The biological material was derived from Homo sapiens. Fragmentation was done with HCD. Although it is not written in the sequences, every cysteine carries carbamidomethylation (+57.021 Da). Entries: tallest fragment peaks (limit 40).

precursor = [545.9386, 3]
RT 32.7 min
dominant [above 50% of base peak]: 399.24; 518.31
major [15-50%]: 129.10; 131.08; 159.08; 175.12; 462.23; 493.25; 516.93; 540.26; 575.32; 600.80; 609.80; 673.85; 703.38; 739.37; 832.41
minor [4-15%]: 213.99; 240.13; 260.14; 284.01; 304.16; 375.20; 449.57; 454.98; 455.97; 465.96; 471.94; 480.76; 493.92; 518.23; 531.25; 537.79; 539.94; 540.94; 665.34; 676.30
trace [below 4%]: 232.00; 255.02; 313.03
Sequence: SAMKEEKEQLSAER
Estimated confidence: very strong
Other candidates: n/a
Calculated monoisotopic mass: 1634.7934 Da | Precursor error: +0.4 ppm | Matched intensity: 54% | Bond coverage: 12 of 13 | Protein match: Structural maintenance of chromosomes protein 3 (SMC3, Q9UQE7) | Precursor neutral mass: 1634.794 Da | Residues whose order the peaks leave open: none
Fragment annotation: 462.23 is y4, 673.85 is y11++, 575.32 is y5, 131.08 is a2, 739.37 is y12++, 703.38 is y6, 493.25 is y12+++, 175.12 is y1, 159.08 is b2, 832.41 is y7, 600.80 is y10-H2O++, 516.93 is y13+++, 609.80 is y10++, 540.26 is parent-NH3+++, 375.20 is y3, 304.16 is y2, 480.76 is y8++, 676.30 is b6, 665.34 is y11-NH3++, 260.14 is int. MK, 449.57 is y11+++, 531.25 is b9++